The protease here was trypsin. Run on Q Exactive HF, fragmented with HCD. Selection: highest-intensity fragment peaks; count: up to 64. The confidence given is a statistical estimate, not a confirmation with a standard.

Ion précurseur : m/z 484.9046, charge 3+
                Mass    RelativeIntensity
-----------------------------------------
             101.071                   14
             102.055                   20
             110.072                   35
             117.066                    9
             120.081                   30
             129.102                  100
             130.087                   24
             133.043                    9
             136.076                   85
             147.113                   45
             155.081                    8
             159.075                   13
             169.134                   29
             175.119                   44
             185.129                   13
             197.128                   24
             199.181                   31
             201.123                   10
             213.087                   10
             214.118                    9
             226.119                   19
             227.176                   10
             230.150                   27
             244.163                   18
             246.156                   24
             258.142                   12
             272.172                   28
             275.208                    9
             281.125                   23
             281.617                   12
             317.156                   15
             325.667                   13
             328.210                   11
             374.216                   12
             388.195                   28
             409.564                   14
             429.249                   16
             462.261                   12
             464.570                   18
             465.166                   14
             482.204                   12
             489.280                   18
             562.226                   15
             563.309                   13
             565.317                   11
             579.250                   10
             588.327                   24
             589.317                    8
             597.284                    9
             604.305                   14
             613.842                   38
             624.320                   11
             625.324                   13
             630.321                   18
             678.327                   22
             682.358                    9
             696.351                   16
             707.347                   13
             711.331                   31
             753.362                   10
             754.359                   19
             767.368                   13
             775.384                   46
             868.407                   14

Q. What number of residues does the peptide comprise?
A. Peptide length = 13 residues.

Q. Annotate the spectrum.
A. 147.11 (y1 +K), 462.26 (y4 +SVE), 563.31 (y5 +T), 482.20 (b4), 579.25 (b5 +P), 678.33 (b6 +V), 775.38 (b7 +P), 388.20 (b7++), 129.10 (y1-H2O), 130.09 (y1-NH3), 258.14 (y2-H2O), 562.23 (b5-NH3), 281.13 (b5-H2O++), 281.62 (b5-NH3++), 101.07 (a1), 102.06 (Imm-E), 110.07 (Imm-H)

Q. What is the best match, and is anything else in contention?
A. QSHEPVPDTSVEK, probability 0.99

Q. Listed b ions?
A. b4, b5, b6 and b7.

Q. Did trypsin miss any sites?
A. Zero.